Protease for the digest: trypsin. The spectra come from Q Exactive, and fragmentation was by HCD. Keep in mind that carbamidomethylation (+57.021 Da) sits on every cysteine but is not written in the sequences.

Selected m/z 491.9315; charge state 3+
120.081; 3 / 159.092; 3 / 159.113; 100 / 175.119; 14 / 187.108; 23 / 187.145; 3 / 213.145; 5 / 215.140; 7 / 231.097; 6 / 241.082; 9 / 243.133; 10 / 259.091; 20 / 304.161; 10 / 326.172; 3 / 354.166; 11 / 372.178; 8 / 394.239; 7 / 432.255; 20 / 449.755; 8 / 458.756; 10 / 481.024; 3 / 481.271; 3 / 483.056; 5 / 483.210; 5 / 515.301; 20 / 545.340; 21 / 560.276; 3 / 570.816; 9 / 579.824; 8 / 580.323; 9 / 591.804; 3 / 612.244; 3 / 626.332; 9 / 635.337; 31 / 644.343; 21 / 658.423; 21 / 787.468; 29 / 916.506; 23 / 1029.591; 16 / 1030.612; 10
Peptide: SVEELEELLKER [99%]
Modified residues: none
Precursor error: +0.3 ppm
Bonds covered: 10 of 11
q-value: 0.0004
Observed mass: 1472.773 Da
Order not fixed by the main ion series: S1-V2
Annotated peaks:
175.119: y1
304.161: y2
432.255: y3
545.340: y4
658.423: y5
787.468: y6
394.239: y6++
916.506: y7
458.756: y7++
1029.591: y8
515.301: y8++
579.824: y9++
644.343: y10++
187.108: b2
449.755: y7-H2O++
570.816: y9-H2O++
635.337: y10-H2O++
159.113: a2
215.140: EL-CO internal
231.097: EE-CO internal
241.082: EE-H2O internal
243.133: EL internal
259.091: EE internal
354.166: EEL-H2O internal
372.178: EEL internal
580.323: y9++ 13C